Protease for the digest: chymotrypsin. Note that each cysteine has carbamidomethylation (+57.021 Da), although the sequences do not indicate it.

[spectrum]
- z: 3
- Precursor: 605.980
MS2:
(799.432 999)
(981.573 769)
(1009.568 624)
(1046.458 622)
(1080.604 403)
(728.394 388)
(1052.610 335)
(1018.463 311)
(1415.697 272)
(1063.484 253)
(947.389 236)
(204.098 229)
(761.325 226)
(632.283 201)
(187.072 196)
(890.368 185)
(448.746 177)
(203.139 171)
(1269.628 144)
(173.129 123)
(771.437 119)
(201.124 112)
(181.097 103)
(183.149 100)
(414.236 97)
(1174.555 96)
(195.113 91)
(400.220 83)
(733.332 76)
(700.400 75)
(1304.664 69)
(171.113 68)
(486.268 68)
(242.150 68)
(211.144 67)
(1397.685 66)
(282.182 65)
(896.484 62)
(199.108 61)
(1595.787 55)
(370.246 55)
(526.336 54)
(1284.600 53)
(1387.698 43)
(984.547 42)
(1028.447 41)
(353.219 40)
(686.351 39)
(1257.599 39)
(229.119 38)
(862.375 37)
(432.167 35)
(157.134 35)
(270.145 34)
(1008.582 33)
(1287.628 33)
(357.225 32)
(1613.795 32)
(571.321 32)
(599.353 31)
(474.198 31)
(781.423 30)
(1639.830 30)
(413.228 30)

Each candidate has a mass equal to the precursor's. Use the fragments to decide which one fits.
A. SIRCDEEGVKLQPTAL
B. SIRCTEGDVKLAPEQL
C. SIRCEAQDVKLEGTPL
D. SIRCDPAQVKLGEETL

A fits best. The matched b and y ions number 13 for A, 3 for B, 3 for C and 3 for D.

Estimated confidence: firm
Peak identities:
mz,ion
173.129,a2
201.124,b2
203.139,y2
270.145,int(PTA)
357.225,b3
370.246,int(KLQ)
414.236,int(EGVK)
432.167,int(RCD)
474.198,b8++
632.283,b5
733.332,a6
761.325,b6
862.375,a7
890.368,b7
947.389,b8
1018.463,a9
1028.447,b9-H2O
1046.458,b9
1174.555,b10
1269.628,b11-H2O
1287.628,b11
1387.698,a12
1397.685,b12-H2O
1415.697,b12
1595.787,b14-H2O
1613.795,b14